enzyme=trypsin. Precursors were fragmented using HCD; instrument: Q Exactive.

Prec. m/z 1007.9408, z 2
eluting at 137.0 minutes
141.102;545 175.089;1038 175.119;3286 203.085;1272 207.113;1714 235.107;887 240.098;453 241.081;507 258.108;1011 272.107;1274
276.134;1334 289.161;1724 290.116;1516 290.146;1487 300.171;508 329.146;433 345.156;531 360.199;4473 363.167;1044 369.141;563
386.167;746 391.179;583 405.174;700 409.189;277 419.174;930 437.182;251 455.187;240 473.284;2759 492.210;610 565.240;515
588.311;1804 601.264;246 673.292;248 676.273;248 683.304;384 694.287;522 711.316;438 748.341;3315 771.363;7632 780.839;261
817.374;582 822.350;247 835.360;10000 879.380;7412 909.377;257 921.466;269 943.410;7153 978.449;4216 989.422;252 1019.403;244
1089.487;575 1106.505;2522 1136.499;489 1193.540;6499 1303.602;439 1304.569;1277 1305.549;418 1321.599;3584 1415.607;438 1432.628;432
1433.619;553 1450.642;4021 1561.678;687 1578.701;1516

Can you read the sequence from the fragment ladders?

The 2+ precursor at m/z 1007.9408 corresponds to a neutral mass of 2013.867 Da.

The y ladder begins at 19.018 (water plus a proton) and is read from the C-terminus:
y1 175.119: +156.101 = R
y2 289.161: +114.042 = N
y3 360.199: +71.038 = A
y4 473.284: +113.085 = L/I
y5 588.311: +115.027 = D
y6 748.341: +160.030 = C(+57.02)
y7 879.380: +131.039 = M
y8 978.449: +99.069 = V
y9 1106.505: +128.056 = Q
y10 1193.540: +87.035 = S
y11 1321.599: +128.059 = Q
y12 1450.642: +129.043 = E
y13 1578.701: +128.059 = Q
Remaining mass between the last y ion and MH+: 436.17 = a gap (residues unknown)

b series, read from the N-terminus, beginning at a proton (1.007):
b2 203.085: +202.078 = a gap that may be A + M, or D + S, or T + T (this step gives no order)
b3 290.116: +87.031 = S
b4 437.182: +147.066 = F
b5 565.240: +128.058 = Q
b6 694.287: +129.047 = E
b7 822.350: +128.063 = Q
b8 909.377: +87.027 = S
b10 1136.499: +227.122 = a gap that may be A + R, or L/I + N, or Q + V (this step gives no order)

Together the steps give (202.078 Da)SFQEQSQVMC[Carbamidomethyl]DLANR, with each open stretch written as its mass. I and L are not distinguished.

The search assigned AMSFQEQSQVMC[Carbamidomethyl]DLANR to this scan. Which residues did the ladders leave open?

202.078 = AM (calculated 202.078)
The peptide's calculated mass is 2013.871 Da.

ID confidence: 99%
Interpreted peaks:
- y7, 879.380
- y10, 1193.540
- y3, 360.199
- y8, 978.449
- y12, 1450.642
- y11, 1321.599
- y6, 748.341
- y1, 175.119
- y4, 473.284
- y9, 1106.505
- y5, 588.311
- y2, 289.161
- int(SF-CO), 207.113
- b3, 290.116
- y13, 1578.701
- int(FQ), 276.134
- y11-NH3, 1304.569
- b3-H2O, 272.107
- b2, 203.085
- int(SFQ), 363.167
- a2, 175.089
- int(QE), 258.108
- b4-H2O, 419.174
- int(SF), 235.107
- int(QEQ), 386.167
- int(FQE), 405.174
- y13-NH3, 1561.678
- int(SFQE), 492.210
- y9-NH3, 1089.487
- y12-NH3, 1433.619
- int(SFQ-H2O), 345.156
- b6, 694.287
- b5, 565.240
- b10, 1136.499
- int(QE-H2O), 240.098
- y12-H2O, 1432.628
- a4, 409.189
- b8, 909.377
- b4, 437.182
- b6-H2O, 676.273
- b7, 822.350